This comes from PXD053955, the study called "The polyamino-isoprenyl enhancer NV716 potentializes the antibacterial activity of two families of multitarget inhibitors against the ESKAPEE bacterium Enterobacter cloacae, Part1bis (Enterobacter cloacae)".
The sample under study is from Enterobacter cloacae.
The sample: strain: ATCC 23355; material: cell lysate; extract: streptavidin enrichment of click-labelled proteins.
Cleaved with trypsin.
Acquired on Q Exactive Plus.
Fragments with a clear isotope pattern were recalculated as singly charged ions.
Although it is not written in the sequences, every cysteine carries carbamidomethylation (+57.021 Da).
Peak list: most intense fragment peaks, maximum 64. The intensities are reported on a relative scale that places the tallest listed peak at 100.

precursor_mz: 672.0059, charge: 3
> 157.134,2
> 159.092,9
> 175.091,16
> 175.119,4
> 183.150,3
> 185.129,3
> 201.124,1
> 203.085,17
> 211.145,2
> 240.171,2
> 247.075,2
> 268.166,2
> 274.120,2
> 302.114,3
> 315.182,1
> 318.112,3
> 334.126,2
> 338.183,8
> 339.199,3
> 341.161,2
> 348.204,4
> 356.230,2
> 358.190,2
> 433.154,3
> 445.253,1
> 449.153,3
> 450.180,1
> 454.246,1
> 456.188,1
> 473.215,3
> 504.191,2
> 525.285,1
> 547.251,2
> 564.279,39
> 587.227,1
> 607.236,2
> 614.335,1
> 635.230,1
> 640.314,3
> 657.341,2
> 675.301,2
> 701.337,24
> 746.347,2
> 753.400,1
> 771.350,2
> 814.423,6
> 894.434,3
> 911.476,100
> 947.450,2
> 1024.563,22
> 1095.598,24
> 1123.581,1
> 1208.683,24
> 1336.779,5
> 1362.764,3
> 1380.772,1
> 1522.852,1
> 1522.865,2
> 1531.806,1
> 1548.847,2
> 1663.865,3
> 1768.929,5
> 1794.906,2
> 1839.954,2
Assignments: 157.13 -> int(LA-CO), 159.09 -> Imm-W, 175.09 -> a2, 175.12 -> y1, 183.15 -> int(LP-CO), 185.13 -> int(LA), 203.09 -> b2, 211.15 -> int(LP), 247.08 -> int(MD), 274.12 -> int(DW-CO), 302.11 -> int(DW), 318.11 -> int(AMD), 334.13 -> b3, 338.18 -> y2, 348.20 -> int(PLH), 356.23 -> int(K(carb)LA), 358.19 -> int(WK(carb)), 433.15 -> int(MDW), 445.25 -> int(PLHP), 449.15 -> b4, 473.22 -> int(DWK(carb)), 504.19 -> int(AMDW), 547.25 -> y4-NH3, 564.28 -> y4, 607.24 -> a5, 635.23 -> b5, 657.34 -> b11++, 701.34 -> y5, 814.42 -> y6, 911.48 -> y7, 1024.56 -> y8, 1095.60 -> y9, 1208.68 -> y10, 1362.76 -> y11-NH3, 1548.85 -> y12-NH3, 1663.87 -> y13-NH3, 1794.91 -> y14-NH3
Sequence: MAMDWK(carb)LALPLHPEYR [0.90]
PTMs: carbamylation on K6
Formula: C92H140N24O23S2
Explained intensity: 87%
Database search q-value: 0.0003
Observed mass: 2012.996 Da
Order not fixed by the main ion series: M1-A2, P13-E14